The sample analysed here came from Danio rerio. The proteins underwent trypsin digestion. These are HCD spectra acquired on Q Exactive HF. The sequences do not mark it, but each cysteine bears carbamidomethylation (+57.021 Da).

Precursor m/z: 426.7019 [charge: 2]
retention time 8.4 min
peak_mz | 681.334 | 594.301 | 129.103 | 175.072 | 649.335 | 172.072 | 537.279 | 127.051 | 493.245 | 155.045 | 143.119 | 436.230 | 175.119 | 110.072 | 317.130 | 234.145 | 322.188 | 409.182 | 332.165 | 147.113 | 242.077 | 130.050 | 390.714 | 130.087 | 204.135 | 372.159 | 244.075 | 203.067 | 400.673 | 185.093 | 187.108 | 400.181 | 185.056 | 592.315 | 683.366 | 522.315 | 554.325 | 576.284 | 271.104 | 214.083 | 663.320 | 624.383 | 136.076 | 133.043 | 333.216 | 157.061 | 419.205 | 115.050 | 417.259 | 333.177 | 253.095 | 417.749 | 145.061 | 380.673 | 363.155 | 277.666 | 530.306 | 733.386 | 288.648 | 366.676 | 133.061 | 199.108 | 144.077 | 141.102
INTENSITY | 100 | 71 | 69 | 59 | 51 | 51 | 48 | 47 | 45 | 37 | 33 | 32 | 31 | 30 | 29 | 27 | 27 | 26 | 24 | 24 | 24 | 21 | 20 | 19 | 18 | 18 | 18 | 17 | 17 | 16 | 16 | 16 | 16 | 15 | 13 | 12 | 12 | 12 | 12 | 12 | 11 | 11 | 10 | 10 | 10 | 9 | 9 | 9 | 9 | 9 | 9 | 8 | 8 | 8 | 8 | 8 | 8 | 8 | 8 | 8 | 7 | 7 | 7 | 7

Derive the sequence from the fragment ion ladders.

Since the precursor at m/z 426.7019 has charge 2+, its neutral mass is 851.389 Da.

y ions, from the C-terminus, starting at water plus a proton (19.018):
y1 175.119: +156.101 = R
y2 322.188: +147.069 = F
y3 436.230: +114.042 = N
y4 537.279: +101.049 = T
y5 594.301: +57.022 = G
y6 681.334: +87.033 = S
From the final y ion to the whole peptide (MH+): 171.06 = a gap, perhaps G + N

So far the sequence reads <gap 171.06>SGTNFR, with masses in place of the unread parts.

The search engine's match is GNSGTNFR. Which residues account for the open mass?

GN weighs 171.064, for the gap of 171.06.
Total: 851.389 Da calculated, 851.389 Da from the precursor.

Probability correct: 99%
Peak labels: {"681.334": "y6", "594.301": "y5", "172.072": "b2", "537.279": "y4", "155.045": "b2-17", "436.230": "y3", "175.119": "y1", "322.188": "y2", "332.165": "y6-18^2", "242.077": "b3-17", "663.320": "y6-18", "419.205": "y3-17", "288.648": "y5-18^2", "144.077": "a2"}